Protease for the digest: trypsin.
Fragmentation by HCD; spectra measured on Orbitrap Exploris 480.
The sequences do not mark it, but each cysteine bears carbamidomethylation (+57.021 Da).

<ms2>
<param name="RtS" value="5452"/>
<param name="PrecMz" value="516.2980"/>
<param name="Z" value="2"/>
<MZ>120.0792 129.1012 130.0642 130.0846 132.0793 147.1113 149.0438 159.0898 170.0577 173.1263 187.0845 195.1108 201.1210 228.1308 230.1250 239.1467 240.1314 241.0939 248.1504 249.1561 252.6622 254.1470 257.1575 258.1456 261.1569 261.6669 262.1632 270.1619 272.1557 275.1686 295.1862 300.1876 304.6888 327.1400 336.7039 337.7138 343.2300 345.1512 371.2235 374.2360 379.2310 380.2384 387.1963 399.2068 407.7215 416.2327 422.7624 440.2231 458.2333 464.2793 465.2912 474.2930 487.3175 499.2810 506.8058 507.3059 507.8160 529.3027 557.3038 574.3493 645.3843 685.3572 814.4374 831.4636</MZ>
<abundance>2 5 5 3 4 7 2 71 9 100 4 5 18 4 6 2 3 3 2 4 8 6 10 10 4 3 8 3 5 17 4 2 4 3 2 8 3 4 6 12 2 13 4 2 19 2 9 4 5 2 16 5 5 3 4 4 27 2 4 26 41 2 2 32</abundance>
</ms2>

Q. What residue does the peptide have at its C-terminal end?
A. K = lysine.

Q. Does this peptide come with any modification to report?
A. No.

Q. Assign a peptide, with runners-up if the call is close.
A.
1. SLWASLVQK - 99%

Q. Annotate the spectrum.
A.
y1-H2O+	129.1012
y1-NH3+	130.0846
y1+	147.1113
immonium W	159.0898
a2+	173.1263
b2+	201.1210
VQ internal	228.1308
ASL-H2O internal	254.1470
y2-H2O+	257.1575
y2-NH3+	258.1456
ASL internal	272.1557
y2+	275.1686
SLV internal	300.1876
WAS-H2O internal	327.1400
WAS internal	345.1512
ASLV internal	371.2235
y3+	374.2360
b3+	387.1963
y7-NH3++	407.7215
y7++	416.2327
b4-H2O+	440.2231
b4+	458.2333
y4+	487.3175
y5+	574.3493
y6+	645.3843
y7-NH3+	814.4374
y7+	831.4636

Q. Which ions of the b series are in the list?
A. b2, b3 and b4.